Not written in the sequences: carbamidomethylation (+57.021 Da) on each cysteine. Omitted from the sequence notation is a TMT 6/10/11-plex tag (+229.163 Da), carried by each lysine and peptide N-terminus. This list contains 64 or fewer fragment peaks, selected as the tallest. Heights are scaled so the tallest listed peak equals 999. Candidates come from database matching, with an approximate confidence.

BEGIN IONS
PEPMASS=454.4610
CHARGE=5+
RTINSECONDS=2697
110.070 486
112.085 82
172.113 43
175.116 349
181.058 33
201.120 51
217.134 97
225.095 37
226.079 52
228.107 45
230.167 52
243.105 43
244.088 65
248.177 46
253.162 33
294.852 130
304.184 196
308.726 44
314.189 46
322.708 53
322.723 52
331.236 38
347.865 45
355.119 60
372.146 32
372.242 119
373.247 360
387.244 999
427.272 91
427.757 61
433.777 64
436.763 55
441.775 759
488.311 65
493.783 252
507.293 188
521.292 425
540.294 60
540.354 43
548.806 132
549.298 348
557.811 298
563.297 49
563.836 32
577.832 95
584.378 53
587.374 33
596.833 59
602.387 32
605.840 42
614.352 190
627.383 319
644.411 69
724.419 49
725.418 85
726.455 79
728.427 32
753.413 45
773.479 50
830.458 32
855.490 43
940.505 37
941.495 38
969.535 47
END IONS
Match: GKEHMIQNEVSILRR - high, 99%
Molecular formula: C92[13C]8H172N28[15N]2O27S
Theoretical neutral mass: 2267.2938 Da
Backbone bonds with an ion: 11 of 14
Source protein: Serine/threonine-protein kinase DCLK1 (Dclk1, Q9JLM8)
Protein positions: 444-458
Species: Mus musculus
Neutral mass: 2267.269 Da
Ion assignments: y1 = 175.12; y5 = 644.41; y5^2+ = 322.71; y6^2+ = 372.24; y7^2+ = 436.76; y8^2+ = 493.78; y9^2+ = 557.81; y10^2+ = 614.35; b2^2+ = 322.72; b3 = 773.48; b3^2+ = 387.24; b4^3+ = 304.18; b5^2+ = 521.29; b5^3+ = 347.87; b6^2+ = 577.83; b13^2+ = 969.54; y2-17 = 314.19; y3-17 = 427.27; y4-17 = 540.35; y5-17 = 627.38; y6-17 = 726.46; y7-17 = 855.49; y7-18^2+ = 427.76; y9-18^2+ = 548.81; y9-17^2+ = 549.30; y10-17^2+ = 605.84; SI internal = 201.12; NE-18 internal = 226.08; QN internal = 243.11; NE internal = 244.09; QNE internal = 372.15; immonium H = 110.07; immonium R-17 = 112.09; intact tag = 230.17

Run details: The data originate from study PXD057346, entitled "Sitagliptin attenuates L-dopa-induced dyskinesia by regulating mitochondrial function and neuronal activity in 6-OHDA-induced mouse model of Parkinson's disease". The sample derives from Mus musculus. Recorded for this sample: run type: fraction series; material: striatum; mixed conditions: vehicle + L-dopa and sitagliptin + L-dopa; fraction: fraction 11. For digestion, trypsin was used. MS2 spectra: HCD, acquired on Orbitrap Exploris 240.